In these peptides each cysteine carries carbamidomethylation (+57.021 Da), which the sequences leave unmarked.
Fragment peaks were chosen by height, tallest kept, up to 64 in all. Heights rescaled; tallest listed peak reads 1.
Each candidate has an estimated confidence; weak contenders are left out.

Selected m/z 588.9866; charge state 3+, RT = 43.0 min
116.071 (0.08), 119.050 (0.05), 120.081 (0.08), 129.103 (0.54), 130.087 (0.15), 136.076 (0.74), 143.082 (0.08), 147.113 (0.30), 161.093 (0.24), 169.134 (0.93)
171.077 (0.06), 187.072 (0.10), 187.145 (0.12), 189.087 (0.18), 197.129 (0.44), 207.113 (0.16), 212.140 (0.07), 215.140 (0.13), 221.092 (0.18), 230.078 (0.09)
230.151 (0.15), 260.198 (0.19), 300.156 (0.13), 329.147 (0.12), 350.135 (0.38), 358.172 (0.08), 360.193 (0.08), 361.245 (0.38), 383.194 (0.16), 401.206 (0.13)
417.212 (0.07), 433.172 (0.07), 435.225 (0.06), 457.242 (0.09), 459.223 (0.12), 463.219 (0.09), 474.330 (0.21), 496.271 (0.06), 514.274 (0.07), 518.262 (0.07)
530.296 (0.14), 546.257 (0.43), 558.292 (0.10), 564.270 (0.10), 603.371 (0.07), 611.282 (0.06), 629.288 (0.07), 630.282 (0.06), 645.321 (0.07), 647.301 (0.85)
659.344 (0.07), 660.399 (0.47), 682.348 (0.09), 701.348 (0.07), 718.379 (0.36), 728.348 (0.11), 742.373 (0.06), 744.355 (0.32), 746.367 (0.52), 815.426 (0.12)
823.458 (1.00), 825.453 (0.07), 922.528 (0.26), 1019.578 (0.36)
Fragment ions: y1-18 129.103; y1-17 130.087; Imm-Y 136.076; y1 147.113; a2 161.093; int VP-28 169.134; b2-18 171.077; int GE 187.072; int IT-28 187.145; b2 189.087; int VP 197.129; int TK-18 212.140; int IT 215.140; int YG 221.092; int ND 230.078; int TK 230.151; y2 260.198; int GEI 300.156; int NDV 329.147; int YGE 350.135; int KND 358.172; int PVY 360.193; y3 361.245; b4-17 401.206; int PVYG 417.212; int KNDV 457.242; int TKND 459.223; int YGEI 463.219; y4 474.330; int PVYGE 546.257; y5 603.371; b6-18 629.288; b6 647.301; int PVYGEI 659.344; y6 660.399; a7 718.379; b7 746.367; y7 823.458; y8 922.528; y9 1019.578
Best candidate: TSTKNDVPVYGEITLK, probability 0.99
PTMs: none
Precursor mass error: +4.2 ppm
Explained intensity: 83%
Cleavages seen: 11 of 15
From protein: Major surface protein (HMPREF9195_00983, A0AA87NTL4)
Measured neutral mass: 1763.938 Da
Residues whose order the peaks leave open: T1-S2, T3-D6

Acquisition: Sample details: material: cell pellet. Digest: trypsin. The mass spectrometer was Q Exactive.